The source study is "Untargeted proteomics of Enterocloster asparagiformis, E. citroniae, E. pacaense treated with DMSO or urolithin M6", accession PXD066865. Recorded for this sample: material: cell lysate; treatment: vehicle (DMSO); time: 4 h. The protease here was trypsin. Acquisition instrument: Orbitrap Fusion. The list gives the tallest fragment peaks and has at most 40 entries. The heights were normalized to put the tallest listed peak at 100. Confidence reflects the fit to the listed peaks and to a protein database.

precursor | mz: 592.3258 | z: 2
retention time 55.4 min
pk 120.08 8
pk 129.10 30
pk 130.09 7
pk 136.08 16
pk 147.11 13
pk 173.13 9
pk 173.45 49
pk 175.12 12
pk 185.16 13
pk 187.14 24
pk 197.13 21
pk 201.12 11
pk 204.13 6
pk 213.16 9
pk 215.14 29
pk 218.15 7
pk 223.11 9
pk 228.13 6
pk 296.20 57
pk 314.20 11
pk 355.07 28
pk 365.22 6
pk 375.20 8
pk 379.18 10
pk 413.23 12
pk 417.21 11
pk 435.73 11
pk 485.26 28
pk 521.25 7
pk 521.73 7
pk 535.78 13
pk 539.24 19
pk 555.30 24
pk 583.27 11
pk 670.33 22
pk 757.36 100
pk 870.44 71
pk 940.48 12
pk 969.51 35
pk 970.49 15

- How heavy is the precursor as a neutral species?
  A neutral mass of 1182.637 Da follows from (m/z − 1.00728) × 2.

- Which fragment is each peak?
  173.13: TV-CO internal
175.12: y1
185.16: VL-CO internal
187.14: a2
197.13: b2-H2O
201.12: TV internal
213.16: VL internal
215.14: b2
296.20: b3-H2O
314.20: b3
379.18: y7^2
413.23: y3
435.73: y8^2
485.26: y9^2
535.78: y10^2
555.30: y5
670.33: y6
757.36: y7
870.44: y8
969.51: y9

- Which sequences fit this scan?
  LTVLSDAAHTR, 99%